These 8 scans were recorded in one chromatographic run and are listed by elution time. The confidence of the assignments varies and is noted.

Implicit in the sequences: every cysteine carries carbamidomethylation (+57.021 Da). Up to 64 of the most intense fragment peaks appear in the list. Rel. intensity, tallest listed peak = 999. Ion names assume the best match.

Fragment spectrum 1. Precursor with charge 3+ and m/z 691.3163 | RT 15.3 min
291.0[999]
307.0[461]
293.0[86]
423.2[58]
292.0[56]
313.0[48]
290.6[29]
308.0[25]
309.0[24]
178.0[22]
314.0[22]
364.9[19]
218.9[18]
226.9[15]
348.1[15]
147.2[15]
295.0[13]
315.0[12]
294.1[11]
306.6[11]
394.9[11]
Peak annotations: -
Sequence: unassigned
Measured neutral mass: 2070.927 Da

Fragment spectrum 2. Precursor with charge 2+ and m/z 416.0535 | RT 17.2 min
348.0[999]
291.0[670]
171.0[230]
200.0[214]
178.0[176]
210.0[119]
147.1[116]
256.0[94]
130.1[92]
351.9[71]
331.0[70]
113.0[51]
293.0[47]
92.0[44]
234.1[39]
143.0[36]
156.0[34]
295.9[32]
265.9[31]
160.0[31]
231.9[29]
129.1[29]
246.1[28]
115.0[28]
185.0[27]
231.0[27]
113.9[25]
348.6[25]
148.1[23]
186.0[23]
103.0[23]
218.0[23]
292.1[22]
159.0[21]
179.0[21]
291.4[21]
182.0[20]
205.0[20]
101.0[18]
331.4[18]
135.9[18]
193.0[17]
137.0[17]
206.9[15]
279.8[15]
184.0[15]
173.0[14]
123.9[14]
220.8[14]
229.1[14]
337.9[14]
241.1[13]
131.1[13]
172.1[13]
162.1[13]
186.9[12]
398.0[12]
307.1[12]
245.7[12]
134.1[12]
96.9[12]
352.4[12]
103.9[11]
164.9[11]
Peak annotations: -
Sequence: no confident match
Measured neutral mass: 830.092 Da

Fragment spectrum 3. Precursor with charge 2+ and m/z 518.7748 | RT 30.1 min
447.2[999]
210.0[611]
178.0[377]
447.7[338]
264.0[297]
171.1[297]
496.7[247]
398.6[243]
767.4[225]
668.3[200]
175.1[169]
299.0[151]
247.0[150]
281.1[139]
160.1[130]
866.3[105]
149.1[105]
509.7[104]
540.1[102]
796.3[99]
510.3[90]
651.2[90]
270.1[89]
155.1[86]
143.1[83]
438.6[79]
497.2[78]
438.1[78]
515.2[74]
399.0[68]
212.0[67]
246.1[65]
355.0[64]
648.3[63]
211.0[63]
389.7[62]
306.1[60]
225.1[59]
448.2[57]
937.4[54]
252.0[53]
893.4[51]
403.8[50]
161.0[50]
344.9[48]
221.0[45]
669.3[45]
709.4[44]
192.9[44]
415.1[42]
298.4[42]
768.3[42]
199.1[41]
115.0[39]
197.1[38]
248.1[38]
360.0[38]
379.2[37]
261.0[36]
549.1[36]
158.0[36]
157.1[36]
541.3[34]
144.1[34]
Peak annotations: 175.1: y1 +R | 540.1: y4 +YSD | 668.3: y5 +Q | 767.4: y6 +V | 866.3: y7 +V | 937.4: y8 +A | 171.1: b2 +VA | 270.1: b3 +V | 497.2: b5 +VQ | 157.1: y1-H2O | 158.0: y1-NH3 | 651.2: y5-NH3 | 143.1: a2 | 509.7: precursor-H2O(2+) | 541.3: y4+i | 669.3: y5+i | 768.3: y6+i
Sequence: VAVVQYSDR, good, 95%
Molecular formula: C45H73N13O15 | Calculated mass: 1035.5349 Da | Measured neutral mass: 1035.535 Da | Stretches of unproven order: Y6-D8

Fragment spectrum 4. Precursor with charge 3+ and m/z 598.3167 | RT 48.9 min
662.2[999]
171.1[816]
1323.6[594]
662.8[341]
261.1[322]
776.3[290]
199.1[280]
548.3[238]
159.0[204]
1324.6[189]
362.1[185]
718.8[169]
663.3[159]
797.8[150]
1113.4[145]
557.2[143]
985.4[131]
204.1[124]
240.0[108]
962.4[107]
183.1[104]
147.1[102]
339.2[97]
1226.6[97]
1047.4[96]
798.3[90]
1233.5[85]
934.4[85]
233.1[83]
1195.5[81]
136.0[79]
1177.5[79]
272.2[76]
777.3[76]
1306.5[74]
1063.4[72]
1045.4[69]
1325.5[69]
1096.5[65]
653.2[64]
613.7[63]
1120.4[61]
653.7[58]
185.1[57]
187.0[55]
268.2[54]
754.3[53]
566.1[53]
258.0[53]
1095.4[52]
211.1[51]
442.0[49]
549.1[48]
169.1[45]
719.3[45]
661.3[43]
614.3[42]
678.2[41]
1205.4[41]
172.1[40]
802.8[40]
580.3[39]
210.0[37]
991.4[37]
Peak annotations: -
Sequence: not identified
Measured neutral mass: 1791.928 Da

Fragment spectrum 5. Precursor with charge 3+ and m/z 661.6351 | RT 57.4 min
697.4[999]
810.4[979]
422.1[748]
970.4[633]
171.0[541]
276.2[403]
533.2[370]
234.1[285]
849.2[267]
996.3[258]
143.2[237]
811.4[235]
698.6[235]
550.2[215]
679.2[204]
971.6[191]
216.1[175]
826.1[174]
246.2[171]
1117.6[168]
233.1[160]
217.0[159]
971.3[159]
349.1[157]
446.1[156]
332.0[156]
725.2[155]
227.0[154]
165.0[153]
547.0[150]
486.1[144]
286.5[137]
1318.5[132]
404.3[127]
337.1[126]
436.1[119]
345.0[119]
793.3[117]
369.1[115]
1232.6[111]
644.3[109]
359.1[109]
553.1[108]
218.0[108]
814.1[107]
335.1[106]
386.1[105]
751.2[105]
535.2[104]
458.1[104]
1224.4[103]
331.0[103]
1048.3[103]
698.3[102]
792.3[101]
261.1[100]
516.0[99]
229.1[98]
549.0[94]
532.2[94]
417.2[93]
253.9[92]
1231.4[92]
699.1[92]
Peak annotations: -
Sequence: not identified
Measured neutral mass: 1981.883 Da

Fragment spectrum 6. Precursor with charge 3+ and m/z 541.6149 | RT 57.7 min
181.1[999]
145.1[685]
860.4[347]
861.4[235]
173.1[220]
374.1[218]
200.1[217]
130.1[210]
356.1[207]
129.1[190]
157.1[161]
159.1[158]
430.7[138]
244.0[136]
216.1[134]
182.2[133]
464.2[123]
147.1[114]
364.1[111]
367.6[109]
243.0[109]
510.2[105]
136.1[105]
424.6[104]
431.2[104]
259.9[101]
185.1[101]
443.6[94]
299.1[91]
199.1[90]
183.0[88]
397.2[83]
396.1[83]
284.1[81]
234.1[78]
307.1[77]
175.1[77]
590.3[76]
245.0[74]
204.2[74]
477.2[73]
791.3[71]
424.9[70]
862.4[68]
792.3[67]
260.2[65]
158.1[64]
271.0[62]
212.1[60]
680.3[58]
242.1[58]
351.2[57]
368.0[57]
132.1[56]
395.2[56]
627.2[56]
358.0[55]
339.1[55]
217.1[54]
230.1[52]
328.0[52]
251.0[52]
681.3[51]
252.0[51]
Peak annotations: -
Sequence: none found
Measured neutral mass: 1621.823 Da

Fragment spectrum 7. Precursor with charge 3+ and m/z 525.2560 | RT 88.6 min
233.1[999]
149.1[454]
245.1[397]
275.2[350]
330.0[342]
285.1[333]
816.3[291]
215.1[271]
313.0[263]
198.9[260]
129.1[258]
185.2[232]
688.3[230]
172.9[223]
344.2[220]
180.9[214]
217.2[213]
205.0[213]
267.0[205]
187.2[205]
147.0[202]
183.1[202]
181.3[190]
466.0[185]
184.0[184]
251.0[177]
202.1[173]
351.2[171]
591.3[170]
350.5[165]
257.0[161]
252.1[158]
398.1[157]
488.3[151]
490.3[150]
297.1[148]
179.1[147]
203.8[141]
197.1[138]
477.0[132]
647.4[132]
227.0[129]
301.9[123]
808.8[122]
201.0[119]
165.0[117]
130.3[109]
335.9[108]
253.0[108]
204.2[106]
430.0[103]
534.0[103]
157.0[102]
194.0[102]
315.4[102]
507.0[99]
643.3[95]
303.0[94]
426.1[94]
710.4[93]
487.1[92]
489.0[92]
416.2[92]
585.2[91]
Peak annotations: -
Sequence: no confident match
Measured neutral mass: 1572.746 Da

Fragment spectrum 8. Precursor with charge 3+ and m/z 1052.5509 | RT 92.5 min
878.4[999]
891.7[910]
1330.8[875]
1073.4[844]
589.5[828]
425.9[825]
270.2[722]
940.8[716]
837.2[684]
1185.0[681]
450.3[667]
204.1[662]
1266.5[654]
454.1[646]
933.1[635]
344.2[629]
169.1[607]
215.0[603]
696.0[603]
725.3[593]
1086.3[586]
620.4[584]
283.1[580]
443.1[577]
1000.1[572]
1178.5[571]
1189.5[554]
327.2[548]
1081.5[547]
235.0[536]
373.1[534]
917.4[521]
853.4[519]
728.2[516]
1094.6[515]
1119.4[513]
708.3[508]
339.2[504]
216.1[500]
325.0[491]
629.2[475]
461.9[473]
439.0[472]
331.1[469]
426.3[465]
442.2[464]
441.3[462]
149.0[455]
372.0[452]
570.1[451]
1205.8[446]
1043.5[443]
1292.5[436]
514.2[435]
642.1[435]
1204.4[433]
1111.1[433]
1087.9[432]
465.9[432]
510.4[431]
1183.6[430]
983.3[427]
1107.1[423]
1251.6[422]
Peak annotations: -
Sequence: not identified
Measured neutral mass: 3154.631 Da

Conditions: The protease used was trypsin. Which fragmentation method? HCD. MS2 resolution: low (0.5 m/z tolerance).